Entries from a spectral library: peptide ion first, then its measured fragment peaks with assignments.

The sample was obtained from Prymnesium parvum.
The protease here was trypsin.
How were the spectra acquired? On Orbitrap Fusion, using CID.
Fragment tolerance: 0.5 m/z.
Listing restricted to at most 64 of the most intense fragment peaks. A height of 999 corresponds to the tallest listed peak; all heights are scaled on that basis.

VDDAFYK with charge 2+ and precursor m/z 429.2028
147.1 146 y1+
157.1 73
169.2 158
175.1 158
185.1 268
187.2 221 a2+
199.2 140
203.0 88
213.1 166
214.2 65
215.1 544 b2+
216.0 85
227.2 160
242.1 94
243.2 86
272.1 217
285.2 85
286.1 80
300.2 377
301.1 78
310.2 86 y2+
314.2 67
317.2 71
323.2 107
330.1 80 b3+
342.6 68
350.3 161
350.7 73
355.7 83
380.2 140
401.3 96 b4+
411.2 251
411.7 160
417.5 64
417.9 63
418.2 66
420.2 540 parent-H2O++
420.7 467
423.2 115
457.2 123 y3+
474.2 73
528.3 121 y4+
533.2 69
545.4 94
549.4 98
558.3 456
559.1 111
559.4 66
572.4 72
587.6 60
589.3 60
632.2 232
643.3 999 y5+
644.1 113
644.4 383
645.1 69
646.4 325
655.4 109
656.4 125
673.3 63
674.4 193
711.6 62
758.3 443 y6+
759.4 260 y6+ 13C
Match confidence: firm

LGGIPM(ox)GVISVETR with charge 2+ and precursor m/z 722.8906
228.2 41 b3+
288.2 28
313.3 192 a4+
341.3 83 b4+
401.1 45
405.2 67 y3+
452.3 21
496.6 21
504.2 24
504.5 21
520.8 29
525.7 19
552.8 999 y10++
558.3 29
572.9 51
573.3 74 y5-H2O+
573.7 37
591.3 126 y5+
597.3 20
598.1 31
602.3 25
617.4 30
618.3 36
622.8 36
623.3 26
639.5 27
642.4 22 b7+
669.2 30
675.3 32
677.7 20
687.2 31
690.9 33
695.7 23
700.9 35
702.6 30
703.9 48
704.4 171 y6+
705.0 33
705.5 47
711.3 22
712.3 68
712.8 87
713.3 117
713.9 208 parent-H2O++
716.4 20
741.4 33 b8+
742.3 33
783.6 20
827.3 28
828.5 22
854.6 97 b9+
860.5 56 y8+
860.8 20
870.3 24
876.4 60
943.6 22
959.3 30
996.3 19
1010.4 20
1040.7 77 b11+
1043.5 25
1104.7 845 y10+
1136.5 20
1270.6 20 b13+
Match confidence: firm